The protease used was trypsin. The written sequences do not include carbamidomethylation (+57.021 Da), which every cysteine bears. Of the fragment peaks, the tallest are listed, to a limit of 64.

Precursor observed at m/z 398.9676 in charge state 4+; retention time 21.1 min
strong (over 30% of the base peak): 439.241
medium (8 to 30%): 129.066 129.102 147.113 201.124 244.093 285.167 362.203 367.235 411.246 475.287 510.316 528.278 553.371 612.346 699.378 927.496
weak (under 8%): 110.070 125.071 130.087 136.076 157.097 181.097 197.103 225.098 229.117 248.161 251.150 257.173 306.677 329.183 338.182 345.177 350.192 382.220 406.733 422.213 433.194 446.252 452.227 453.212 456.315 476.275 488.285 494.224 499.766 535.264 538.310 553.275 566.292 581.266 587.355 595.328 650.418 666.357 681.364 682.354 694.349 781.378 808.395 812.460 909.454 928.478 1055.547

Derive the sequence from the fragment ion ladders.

Given a precursor m/z of 398.9676 and a charge of 4+, the neutral mass equals 1591.841 Da.

y ladder (C-terminus first), start = water + proton (19.018):
y1 147.113: +128.095 = K
y2 248.161: +101.048 = T
y3 362.203: +114.042 = N
y4 475.287: +113.084 = L/I
y5 612.346: +137.059 = H
y6 699.378: +87.032 = S
y7 812.460: +113.082 = L/I
y8 927.496: +115.036 = D
y? 1055.547: +128.051 = a gap that fits Q, or A + G (order open)
Subtracting the last y ion from MH+: 537.30 = an unassigned stretch

Stepping through the b ions from the N-terminus, beginning from a proton (1.007):
b? 285.167: +284.160 = a gap that fits Q + R (order open)
b? 382.220: +97.053 = P
b? 439.241: +57.021 = G
b? 538.310: +99.069 = V
b? 595.328: +57.018 = G

b 595.328 plus y 927.496 differs from the neutral mass plus two protons by 71.03 = A

The steps fix {284.160}PGVGADLSHLNTK, where a mass stands for residues that they leave open. L is written for L/I.

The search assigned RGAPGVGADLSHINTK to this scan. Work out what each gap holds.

Gap 284.160 -> RGA (284.160)
Total: 1591.843 Da calculated, 1591.841 Da from the precursor.

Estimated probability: 99%
Fragment ions:
110.07  H immonium
129.07  int. GA
129.10  y(1)-H2O
130.09  y(1)-NH3
147.11  y(1)
157.10  int. GV
197.10  b(2)-NH3
201.12  int. LS
225.10  int. SH
229.12  int. DL
244.09  int. GAD
248.16  y(2)
251.15  int. HI
257.17  a(3)
285.17  b(3)
306.68  y(5)++
329.18  int. INT
338.18  int. LSH
345.18  y(3)-NH3
350.19  y(6)++
362.20  y(3)
382.22  b(4)
406.73  y(7)++
411.25  a(5)
422.21  b(5)-NH3
439.24  b(5)
452.23  int. SHIN
453.21  int. DLSH
475.29  y(4)
499.77  y(9)++
510.32  a(6)
528.28  y(10)++
538.31  b(6)
595.33  b(7)
612.35  y(5)
681.36  y(6)-H2O
682.35  y(6)-NH3
699.38  y(6)
812.46  y(7)
927.50  y(8)
1055.55  y(10)